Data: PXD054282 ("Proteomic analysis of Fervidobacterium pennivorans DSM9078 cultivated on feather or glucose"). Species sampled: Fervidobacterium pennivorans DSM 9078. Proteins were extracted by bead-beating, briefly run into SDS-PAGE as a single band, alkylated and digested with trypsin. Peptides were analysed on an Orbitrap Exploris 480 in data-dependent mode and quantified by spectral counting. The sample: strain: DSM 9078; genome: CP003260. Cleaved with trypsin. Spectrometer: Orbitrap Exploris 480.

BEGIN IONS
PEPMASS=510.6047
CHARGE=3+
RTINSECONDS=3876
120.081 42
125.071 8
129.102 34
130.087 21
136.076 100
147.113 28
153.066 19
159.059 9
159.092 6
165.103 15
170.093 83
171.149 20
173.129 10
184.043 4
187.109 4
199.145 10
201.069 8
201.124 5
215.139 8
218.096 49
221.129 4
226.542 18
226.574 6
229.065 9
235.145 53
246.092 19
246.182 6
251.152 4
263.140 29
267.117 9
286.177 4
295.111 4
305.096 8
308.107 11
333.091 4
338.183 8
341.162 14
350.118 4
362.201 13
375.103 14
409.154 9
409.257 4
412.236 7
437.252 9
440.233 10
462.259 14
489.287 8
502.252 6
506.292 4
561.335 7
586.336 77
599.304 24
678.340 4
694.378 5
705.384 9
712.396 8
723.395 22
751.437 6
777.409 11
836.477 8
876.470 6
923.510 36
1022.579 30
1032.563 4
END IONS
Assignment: NMYVVSIHPGWVK
Confidence in the match: near certain, 99%
Could also be: none close
PTMs: none; Molecular formula: C72H108N18O17S; Monoisotopic mass: 1528.7861 Da; Precursor error: +4.1 ppm; Explained intensity: 65%; Cleavages seen: 10 of 12; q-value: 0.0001; Observed mass: 1528.792 Da
Fragment annotation:
- immonium Y, 136.08
- y5, 586.34
- int. YV-CO, 235.15
- a2, 218.10
- y8, 923.51
- y1-H2O, 129.10
- y9, 1022.58
- int. YV, 263.14
- y1, 147.11
- y6, 723.40
- y1-NH3, 130.09
- int. VV-CO, 171.15
- b2, 246.09
- int. PGW, 341.16
- y8²⁺, 462.26
- y6²⁺, 362.20
- int. PGWV, 440.23
- int. VV, 199.15
- int. SI-CO, 173.13
- int. VSIH, 437.25
- int. MY-CO, 267.12
- b3, 409.15
- b2-NH3, 229.07
- y4, 489.29
- int. SIH, 338.18
- y7, 836.48
- y2, 246.18
- immonium W, 159.09
- int. SI, 201.12
- int. VVS, 286.18
- int. MY, 295.11
- int. VS, 187.11
- int. IH, 251.15